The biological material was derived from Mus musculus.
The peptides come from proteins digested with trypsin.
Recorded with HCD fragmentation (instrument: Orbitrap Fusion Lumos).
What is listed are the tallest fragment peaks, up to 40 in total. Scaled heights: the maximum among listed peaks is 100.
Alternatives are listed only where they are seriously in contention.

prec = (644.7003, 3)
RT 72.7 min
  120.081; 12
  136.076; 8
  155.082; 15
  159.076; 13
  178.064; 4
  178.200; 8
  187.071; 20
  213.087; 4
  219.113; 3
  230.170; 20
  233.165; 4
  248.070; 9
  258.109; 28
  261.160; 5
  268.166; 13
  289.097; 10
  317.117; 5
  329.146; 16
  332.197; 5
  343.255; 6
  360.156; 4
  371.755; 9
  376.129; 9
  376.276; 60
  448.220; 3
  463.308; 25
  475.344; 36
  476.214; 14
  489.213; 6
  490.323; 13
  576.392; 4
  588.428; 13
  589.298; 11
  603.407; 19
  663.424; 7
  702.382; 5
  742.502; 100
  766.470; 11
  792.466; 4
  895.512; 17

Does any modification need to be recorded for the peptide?
Yes, the peptide has carbamidomethylation on C9 and a TMT 6/10/11-plex tag on K16.

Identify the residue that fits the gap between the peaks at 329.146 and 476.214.
That is a gap of 147.068, so it matches phenylalanine (F) (residue mass 147.068).

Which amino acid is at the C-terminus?
Lysine, K.

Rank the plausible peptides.
DAAAFLLSC[Carbamidomethyl]QIPGLVK[TMT6plex]
Est. probability: 0.99
Alternative assignments: none in contention

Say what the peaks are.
[(120.08, "immonium F"), (155.08, "int. PG"), (159.08, "a2"), (187.07, "b2"), (219.11, "int. AF"), (230.17, "whole tag"), (233.17, "int. FL-CO"), (248.07, "int. SC[Carbamidomethyl]"), (258.11, "b3"), (261.16, "int. FL"), (268.17, "int. IPG"), (289.10, "int. C[Carbamidomethyl]Q"), (329.15, "b4"), (332.20, "int. AFL"), (371.76, "y5(2+)"), (376.13, "int. SC[Carbamidomethyl]Q"), (376.28, "y1"), (448.22, "a5"), (475.34, "y2"), (476.21, "b5"), (489.21, "int. LSC[Carbamidomethyl]Q"), (588.43, "y3"), (589.30, "b6"), (702.38, "b7"), (742.50, "y5")]